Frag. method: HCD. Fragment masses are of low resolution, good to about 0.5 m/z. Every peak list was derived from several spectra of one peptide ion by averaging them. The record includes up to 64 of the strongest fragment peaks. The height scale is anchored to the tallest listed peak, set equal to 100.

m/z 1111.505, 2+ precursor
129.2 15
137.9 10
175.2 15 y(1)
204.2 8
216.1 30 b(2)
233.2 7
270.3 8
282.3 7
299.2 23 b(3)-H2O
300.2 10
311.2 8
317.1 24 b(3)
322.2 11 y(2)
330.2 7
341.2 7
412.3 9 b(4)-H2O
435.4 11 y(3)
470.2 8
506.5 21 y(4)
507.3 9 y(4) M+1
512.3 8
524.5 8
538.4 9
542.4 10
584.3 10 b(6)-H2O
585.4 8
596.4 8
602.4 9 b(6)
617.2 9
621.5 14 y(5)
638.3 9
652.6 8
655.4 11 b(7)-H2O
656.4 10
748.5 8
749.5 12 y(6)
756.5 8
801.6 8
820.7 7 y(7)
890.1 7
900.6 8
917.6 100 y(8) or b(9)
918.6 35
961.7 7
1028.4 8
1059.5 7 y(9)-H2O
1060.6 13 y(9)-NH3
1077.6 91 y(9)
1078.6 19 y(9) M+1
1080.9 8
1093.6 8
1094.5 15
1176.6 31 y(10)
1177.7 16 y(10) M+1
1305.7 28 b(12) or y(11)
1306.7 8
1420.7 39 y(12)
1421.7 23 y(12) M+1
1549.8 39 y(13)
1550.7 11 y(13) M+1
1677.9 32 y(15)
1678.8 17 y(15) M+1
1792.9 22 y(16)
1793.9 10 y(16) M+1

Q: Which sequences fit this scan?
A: {"TNTIDGAEDEVC[Carbamidomethyl]PAQDALFR": "very strong, 99%"}

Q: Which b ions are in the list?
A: b2, b3 and b6.

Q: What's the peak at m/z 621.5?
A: Ion y(5) is the peak at m/z 621.5: the last 5 residues (DALFR), charge 1+.